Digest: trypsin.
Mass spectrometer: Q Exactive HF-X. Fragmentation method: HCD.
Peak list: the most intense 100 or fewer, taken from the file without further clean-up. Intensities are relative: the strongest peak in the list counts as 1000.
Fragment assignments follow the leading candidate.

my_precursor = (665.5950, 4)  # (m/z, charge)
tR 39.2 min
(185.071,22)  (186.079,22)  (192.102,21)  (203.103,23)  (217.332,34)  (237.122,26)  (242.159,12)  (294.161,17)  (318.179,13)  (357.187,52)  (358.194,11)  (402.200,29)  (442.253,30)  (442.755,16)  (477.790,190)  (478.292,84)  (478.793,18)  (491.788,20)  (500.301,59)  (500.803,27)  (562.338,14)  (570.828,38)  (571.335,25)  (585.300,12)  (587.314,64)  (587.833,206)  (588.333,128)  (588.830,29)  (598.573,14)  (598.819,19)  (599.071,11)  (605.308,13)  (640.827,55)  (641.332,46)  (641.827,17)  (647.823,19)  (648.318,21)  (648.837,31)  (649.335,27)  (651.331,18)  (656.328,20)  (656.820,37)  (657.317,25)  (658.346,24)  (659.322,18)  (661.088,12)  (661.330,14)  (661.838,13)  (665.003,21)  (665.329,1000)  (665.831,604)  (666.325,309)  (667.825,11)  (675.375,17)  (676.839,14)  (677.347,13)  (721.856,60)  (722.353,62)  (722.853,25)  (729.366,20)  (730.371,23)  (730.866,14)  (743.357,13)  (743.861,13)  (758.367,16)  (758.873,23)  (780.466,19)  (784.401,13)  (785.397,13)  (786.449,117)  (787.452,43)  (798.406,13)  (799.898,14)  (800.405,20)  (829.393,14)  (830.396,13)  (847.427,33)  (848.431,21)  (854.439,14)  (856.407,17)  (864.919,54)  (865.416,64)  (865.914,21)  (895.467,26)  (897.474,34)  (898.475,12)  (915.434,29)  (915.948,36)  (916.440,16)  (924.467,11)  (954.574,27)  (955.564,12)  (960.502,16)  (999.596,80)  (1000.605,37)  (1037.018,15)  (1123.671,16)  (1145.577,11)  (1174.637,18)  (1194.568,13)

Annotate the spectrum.
318.179 y3 +GNK; 897.474 y10; 648.837 y14++; 730.371 y15++ +Y; 203.103 b2 +TT; 587.314 b5 +IDR; 294.161 b5++; 658.346 b6 +A; 786.449 b7 +K; 442.253 b8++ +P; 491.788 b9++ +V; 1037.018 b19++; 800.405 b23+++; 402.200 y4-NH3; 237.122 y5-NH3++; 721.856 y15-NH3++; 661.088 p-H2O++++; 661.330 p-NH3++++; 442.755 b8++ isotope; 649.335 y14++ isotope; 722.353 y15-NH3++ isotope; 722.853 y15-NH3++ 2nd isotope; 787.452 b7 isotope; 898.475 y10 isotope

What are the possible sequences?
* TTIDRAKPVW(diox)YAGRDPAAAPATGNK (0.90)